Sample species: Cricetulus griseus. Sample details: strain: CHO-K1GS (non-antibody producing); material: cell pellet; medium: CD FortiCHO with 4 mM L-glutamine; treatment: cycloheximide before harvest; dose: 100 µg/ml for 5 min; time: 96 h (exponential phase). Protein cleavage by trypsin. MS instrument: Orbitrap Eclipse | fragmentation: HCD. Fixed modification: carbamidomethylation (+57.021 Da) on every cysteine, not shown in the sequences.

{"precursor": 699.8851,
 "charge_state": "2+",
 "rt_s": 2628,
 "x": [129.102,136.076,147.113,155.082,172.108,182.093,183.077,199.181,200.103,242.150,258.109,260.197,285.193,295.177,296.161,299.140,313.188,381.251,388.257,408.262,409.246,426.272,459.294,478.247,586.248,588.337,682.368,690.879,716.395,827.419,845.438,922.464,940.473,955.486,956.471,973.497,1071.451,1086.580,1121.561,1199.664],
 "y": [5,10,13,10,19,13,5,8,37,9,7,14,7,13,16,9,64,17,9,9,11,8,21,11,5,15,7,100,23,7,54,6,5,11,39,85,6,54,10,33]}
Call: QALIQEQEAQIK (prob. 99%)
Elemental formula: C60H103N17O21; Precursor mass error: +3.0 ppm; Share of listed intensity explained: 90%; Bonds covered: 10 of 11; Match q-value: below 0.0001; Measured neutral mass: 1397.756 Da
Annotation: {"prec-H2O 2+": 690.879, "y8": 973.497, "b3": 313.188, "y7": 845.438, "y9": 1086.580, "y8-NH3": 956.471, "b2": 200.103, "y10": 1199.664, "y6": 716.395, "y4": 459.294, "a2": 172.108, "b3-NH3": 296.161, "y5": 588.337, "y2": 260.197, "b3-H2O": 295.177, "y1": 147.113, "b2-H2O": 182.093, "b4-NH3": 409.246, "y8-H2O 2+": 478.247, "y8-H2O": 955.486, "b10-H2O": 1121.561, "y3": 388.257, "b4-H2O": 408.262, "int. IQ": 242.150, "b4": 426.272, "int. QE": 258.109, "a3": 285.193, "b8-H2O": 922.464, "b8": 940.473, "b2-NH3": 183.077, "y1-H2O": 129.102}